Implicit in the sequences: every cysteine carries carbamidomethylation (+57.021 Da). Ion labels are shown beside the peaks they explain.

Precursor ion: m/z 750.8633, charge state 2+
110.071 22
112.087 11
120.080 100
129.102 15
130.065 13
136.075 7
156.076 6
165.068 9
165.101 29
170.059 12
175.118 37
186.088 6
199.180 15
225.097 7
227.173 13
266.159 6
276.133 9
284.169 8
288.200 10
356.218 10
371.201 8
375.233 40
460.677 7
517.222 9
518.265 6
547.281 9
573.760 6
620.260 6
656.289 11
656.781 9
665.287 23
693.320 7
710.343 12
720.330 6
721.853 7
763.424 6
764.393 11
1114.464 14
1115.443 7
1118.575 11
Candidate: unknown

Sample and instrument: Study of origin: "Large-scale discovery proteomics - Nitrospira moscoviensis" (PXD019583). The origin of the sample is Nitrospira moscoviensis. Conditions of this sample: run type: fraction series; strain: M-1; genome: NZ_CP011801.1; material: cells; medium: NOB mineral salts medium with nitrite; setting: membrane bioreactor, steady state; extract: soluble protein fraction, high pH reversed-phase fractionated; fraction: high pH fraction 7. Protease for the digest: trypsin. Acquisition was done on Q Exactive.